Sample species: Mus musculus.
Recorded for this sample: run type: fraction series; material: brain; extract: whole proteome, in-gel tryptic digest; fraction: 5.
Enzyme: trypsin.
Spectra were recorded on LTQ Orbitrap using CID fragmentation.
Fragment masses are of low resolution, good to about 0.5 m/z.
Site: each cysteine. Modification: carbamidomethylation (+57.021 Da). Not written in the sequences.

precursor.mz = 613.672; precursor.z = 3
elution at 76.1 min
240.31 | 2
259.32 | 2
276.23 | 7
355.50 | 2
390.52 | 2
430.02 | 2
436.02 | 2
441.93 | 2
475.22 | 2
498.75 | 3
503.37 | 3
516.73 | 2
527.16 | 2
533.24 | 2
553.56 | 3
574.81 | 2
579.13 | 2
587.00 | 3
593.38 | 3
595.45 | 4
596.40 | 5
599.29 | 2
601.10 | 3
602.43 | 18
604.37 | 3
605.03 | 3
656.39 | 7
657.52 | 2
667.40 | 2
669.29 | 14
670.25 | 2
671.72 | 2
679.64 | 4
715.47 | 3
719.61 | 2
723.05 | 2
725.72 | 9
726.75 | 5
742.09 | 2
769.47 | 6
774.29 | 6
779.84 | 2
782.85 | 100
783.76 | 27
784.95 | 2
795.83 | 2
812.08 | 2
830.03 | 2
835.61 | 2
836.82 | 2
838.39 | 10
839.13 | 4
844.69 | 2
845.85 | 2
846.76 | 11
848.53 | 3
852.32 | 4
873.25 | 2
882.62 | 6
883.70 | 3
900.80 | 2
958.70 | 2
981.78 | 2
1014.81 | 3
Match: FQNIVIEILIENHEK
P(correct): 0.99
PTMs: none
Chemical formula: C84H135N21O25
Monoisotopic mass: 1837.9938 Da
Intensity explained: 53%
Bonds covered: 8 of 14
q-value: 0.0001
Protein's organism: Mus musculus
Residues whose order the peaks leave open: Q2-N3, E7-I8, E11-K15
Annotated peaks:
240.31 | 2 n/a
259.32 | 2 n/a
276.23 | 7 n/a
355.50 | 2 n/a
390.52 | 2 n/a
430.02 | 2 n/a
436.02 | 2 n/a
441.93 | 2 y7^2+
475.22 | 2 n/a
498.75 | 3 n/a
503.37 | 3 b4
516.73 | 2 n/a
527.16 | 2 n/a
533.24 | 2 n/a
553.56 | 3 n/a
574.81 | 2 n/a
579.13 | 2 n/a
587.00 | 3 n/a
593.38 | 3 n/a
595.45 | 4 n/a
596.40 | 5 n/a
599.29 | 2 n/a
601.10 | 3 n/a
602.43 | 18 b5
604.37 | 3 n/a
605.03 | 3 n/a
656.39 | 7 y5
657.52 | 2 y5 M+1
667.40 | 2 n/a
669.29 | 14 y11^2+
670.25 | 2 n/a
671.72 | 2 n/a
679.64 | 4 n/a
715.47 | 3 b6
719.61 | 2 n/a
723.05 | 2 n/a
725.72 | 9 y12^2+
726.75 | 5 n/a
742.09 | 2 n/a
769.47 | 6 y6
774.29 | 6 n/a
779.84 | 2 n/a
782.85 | 100 y13^2+ or b13^2+
783.76 | 27 n/a
784.95 | 2 n/a
795.83 | 2 n/a
812.08 | 2 n/a
830.03 | 2 n/a
835.61 | 2 n/a
836.82 | 2 n/a
838.39 | 10 n/a
839.13 | 4 n/a
844.69 | 2 n/a
845.85 | 2 n/a
846.76 | 11 y14^2+
848.53 | 3 n/a
852.32 | 4 n/a
873.25 | 2 n/a
882.62 | 6 y7
883.70 | 3 y7 M+1
900.80 | 2 n/a
958.70 | 2 n/a
981.78 | 2 n/a
1014.81 | 3 n/a